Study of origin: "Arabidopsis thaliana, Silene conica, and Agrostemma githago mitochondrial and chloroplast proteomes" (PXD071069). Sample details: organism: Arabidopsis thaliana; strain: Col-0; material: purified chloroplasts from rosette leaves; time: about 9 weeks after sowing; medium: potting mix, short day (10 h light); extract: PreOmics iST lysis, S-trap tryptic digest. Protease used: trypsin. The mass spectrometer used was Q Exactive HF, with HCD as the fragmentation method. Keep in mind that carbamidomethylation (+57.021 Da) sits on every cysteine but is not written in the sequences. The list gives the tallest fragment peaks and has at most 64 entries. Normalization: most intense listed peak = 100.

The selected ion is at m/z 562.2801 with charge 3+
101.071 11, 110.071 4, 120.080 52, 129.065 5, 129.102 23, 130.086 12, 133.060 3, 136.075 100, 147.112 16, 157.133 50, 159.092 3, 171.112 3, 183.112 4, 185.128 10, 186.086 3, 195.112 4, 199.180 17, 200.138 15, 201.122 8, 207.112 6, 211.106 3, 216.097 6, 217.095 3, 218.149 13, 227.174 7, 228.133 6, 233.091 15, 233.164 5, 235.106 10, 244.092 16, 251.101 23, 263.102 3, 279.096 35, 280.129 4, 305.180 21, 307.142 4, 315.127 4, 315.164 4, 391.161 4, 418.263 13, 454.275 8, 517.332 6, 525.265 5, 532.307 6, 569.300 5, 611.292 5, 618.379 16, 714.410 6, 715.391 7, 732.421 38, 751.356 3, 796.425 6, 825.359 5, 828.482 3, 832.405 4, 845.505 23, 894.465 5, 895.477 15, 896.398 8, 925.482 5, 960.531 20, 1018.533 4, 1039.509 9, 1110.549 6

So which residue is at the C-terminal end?
That is lysine (K).

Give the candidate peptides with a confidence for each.
ALFDQANENLDHVAK - 99%

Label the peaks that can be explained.
- 147.11: y1+
- 218.15: y2+
- 454.28: y4+
- 569.30: y5+
- 796.43: y7+
- 1039.51: y9+
- 1110.55: y10+
- 185.13: b2+
- 129.10: y1-H2O+
- 130.09: y1-NH3+
- 200.14: y2-H2O+
- 201.12: y2-NH3+
- 611.29: y11-NH3++
- 157.13: a2+
- 315.13: int(DQA)
- 101.07: imm(Q)
- 110.07: imm(H)
- 120.08: imm(F)
Likely interfering peptide: GADFSLANVTK [z=2] - b2+ 129.07, b3+ 244.09, b4+ 391.16, y5+ 532.31, y7+ 732.42